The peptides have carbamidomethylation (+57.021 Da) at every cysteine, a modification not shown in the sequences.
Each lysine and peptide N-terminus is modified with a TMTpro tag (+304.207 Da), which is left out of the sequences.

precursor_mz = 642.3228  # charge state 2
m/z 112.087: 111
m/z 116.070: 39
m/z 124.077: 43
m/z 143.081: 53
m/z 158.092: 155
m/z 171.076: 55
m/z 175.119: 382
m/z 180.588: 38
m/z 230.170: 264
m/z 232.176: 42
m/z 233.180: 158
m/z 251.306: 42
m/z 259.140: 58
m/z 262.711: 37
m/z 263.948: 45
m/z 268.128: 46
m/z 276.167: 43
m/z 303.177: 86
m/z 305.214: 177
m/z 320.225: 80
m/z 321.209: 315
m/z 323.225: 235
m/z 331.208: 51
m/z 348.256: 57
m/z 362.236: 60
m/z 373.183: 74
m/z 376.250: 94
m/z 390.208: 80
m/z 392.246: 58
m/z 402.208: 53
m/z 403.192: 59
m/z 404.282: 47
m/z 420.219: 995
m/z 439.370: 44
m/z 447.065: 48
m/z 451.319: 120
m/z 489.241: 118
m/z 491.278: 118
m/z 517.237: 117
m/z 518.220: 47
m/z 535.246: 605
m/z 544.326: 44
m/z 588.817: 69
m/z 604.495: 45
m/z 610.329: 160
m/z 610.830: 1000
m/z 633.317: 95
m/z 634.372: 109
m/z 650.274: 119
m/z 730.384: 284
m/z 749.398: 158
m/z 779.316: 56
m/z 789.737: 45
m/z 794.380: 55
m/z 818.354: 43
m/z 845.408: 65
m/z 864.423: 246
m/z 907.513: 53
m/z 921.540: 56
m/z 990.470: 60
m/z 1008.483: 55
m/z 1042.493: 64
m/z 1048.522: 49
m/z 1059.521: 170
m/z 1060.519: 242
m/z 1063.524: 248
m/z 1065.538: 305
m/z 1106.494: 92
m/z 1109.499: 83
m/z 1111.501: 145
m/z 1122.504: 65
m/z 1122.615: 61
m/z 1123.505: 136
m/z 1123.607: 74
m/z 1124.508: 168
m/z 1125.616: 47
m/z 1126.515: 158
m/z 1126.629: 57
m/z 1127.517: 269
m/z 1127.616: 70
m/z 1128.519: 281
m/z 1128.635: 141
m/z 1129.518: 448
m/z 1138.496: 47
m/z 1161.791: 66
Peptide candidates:
#1 SLEDN(deam)GSTR | 99%
Theoretical neutral mass: 1282.6326 Da
Taxon: Homo sapiens
Marked peaks: 112.087: R-NH3 immonium; 158.092: y1-NH3; 175.119: y1; 259.140: y2-NH3; 268.128: y5²⁺; 276.167: y2; 305.214: tag ion; 392.246: b1; 402.208: y4-H2O; 403.192: y4-NH3; 420.219: y4; 517.237: y5-H2O; 518.220: y5-NH3; 535.246: y5; 633.317: precursor-H2O²⁺; 634.372: b3; 650.274: y6; 749.398: b4; 779.316: y7; 864.423: b5; 990.470: b7-H2O; 1008.483: b7

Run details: Source organism: Homo sapiens. The protease used was trypsin. Instrument: Orbitrap Exploris 480, HCD.